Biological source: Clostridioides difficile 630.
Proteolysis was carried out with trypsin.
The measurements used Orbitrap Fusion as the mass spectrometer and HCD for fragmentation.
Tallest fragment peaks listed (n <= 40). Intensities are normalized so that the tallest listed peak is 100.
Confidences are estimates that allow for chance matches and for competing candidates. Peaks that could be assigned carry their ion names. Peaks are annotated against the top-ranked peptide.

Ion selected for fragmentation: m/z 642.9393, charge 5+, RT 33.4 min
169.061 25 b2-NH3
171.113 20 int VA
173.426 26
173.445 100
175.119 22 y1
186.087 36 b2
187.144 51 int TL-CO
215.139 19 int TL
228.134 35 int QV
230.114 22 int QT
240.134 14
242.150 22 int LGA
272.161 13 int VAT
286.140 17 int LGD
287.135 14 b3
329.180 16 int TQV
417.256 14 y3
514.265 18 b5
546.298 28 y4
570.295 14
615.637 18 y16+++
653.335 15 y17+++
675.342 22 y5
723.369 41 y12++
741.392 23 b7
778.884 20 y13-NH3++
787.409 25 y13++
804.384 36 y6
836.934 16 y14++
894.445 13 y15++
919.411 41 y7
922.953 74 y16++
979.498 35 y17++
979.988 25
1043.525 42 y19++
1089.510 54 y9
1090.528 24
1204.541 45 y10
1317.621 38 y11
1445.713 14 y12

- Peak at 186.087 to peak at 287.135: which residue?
  Here the gap is 101.048, a match for threonine (T) with its residue mass of 101.048.

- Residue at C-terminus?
  Residue: arginine (R).

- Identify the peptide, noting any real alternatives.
  GQTQVLNVATLGALGDVQKLDGLDEEENKR (confidence 0.99)

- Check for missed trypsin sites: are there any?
  Count: 2. Location: after K19 and K29.

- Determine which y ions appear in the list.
  y1, y3, y4, y5, y6, y7, y9, y10, y11, y12, y13, y14, y15, y16, y17 and y19.